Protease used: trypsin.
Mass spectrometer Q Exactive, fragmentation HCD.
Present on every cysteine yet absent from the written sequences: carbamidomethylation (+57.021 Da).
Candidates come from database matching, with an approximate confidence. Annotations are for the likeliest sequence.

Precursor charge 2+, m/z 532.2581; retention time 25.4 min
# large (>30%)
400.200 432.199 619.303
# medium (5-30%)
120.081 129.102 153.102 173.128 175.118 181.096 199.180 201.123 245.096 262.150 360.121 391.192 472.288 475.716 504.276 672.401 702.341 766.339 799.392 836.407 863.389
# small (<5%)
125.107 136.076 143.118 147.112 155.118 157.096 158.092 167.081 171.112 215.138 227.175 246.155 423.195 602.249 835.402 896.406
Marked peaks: [(158.092, "y1-17"), (173.128, "a2"), (175.118, "y1"), (201.123, "b2"), (245.096, "internal-PM[Oxidation]"), (262.150, "y2"), (360.121, "internal-PM[Oxidation]D"), (391.192, "y3"), (400.200, "y7-64^2"), (423.195, "y7-18^2"), (432.199, "y7^2"), (475.716, "y8^2"), (504.276, "y4"), (602.249, "internal-PM[Oxidation]DLE"), (619.303, "y5"), (702.341, "y6-64"), (766.339, "y6"), (799.392, "y7-64"), (863.389, "y7")]
Peptide matches:
* LSPM[Oxidation]DLESR (prob. 0.99)
Chemical formula: C43H74N12O17S
Cleavages seen: 8 of 8
Precursor neutral mass: 1062.502 Da
Order taken from the database: none